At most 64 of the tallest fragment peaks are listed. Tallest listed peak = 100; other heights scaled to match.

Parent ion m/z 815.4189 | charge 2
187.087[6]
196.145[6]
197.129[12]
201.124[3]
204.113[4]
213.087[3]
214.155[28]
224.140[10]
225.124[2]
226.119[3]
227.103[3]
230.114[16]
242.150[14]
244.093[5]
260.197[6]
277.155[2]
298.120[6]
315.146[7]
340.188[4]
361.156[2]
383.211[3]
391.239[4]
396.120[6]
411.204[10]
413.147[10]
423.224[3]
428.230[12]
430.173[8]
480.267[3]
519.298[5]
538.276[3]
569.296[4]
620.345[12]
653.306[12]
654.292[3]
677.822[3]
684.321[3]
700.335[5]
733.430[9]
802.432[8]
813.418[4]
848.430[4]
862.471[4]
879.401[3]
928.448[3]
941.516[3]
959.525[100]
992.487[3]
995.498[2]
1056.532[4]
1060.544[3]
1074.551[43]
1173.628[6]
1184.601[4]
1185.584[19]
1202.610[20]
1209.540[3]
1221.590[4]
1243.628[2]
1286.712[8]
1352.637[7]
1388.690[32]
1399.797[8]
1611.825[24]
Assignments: y8+ 959.525, y9+ 1074.551, y11+ 1388.690, a2+ 214.155, y10+ 1202.610, y10-NH3+ 1185.584, int(TQ) 230.114, b2+ 242.150, b5-H2O+ 653.306, b3+ 428.230, y5+ 620.345, b2-H2O+ 224.140, b3-NH3+ 411.204, y6+ 733.430, int(WQD) 430.173, int(WQ) 315.146, b11-H2O+ 1352.637, y2+ 260.197, int(PELTQM) 700.335, y4+ 519.298, int(QD) 244.093, y3+ 391.239, y7+ 862.471, int(PELTQ) 569.296, b10-H2O+ 1221.590, y10-H2O+ 1184.601, y9-H2O+ 1056.532, int(PEL) 340.188, b8-H2O+ 992.487, y8-H2O+ 941.516, int(PE) 227.103, int(DP) 213.087, b7-H2O+ 879.401, b5-NH3+ 654.292, b4-H2O+ 538.276, y8++ 480.267, y7-NH3++ 423.224, int(TQM) 361.156, b2-NH3+ 225.124
Ranking:
1. QLWQDPELTQMLK	99%
Formula: C73H116N18O22S
Error: +0.0 ppm
Intensity explained: 75%
Cleavages seen: 10 of 12
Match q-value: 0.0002
Protein match: PX domain-containing protein LEC1 (LEC1, Q06839)
Protein's organism: Saccharomyces cerevisiae
Precursor neutral mass: 1628.823 Da
Order not fixed by the main ion series: Q1-L2, L12-K13

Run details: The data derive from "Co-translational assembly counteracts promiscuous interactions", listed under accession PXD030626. The sample was sourced from Saccharomyces cerevisiae. Strep-Tactin affinity pull-down eluates reduced (TCEP), alkylated (IAA), S-trap tryptic digestion, OASIS desalting; nano-LC C18 (50 cm) 90 min gradient, data-dependent HCD on Orbitrap Fusion Lumos. Conditions of this sample: material: affinity pull-down eluate. Digestion enzyme: trypsin. Mass spectrometer: Orbitrap Fusion Lumos. These are deconvoluted peaks, so an ion of higher charge, the precursor included, can appear at its 1+ m/z.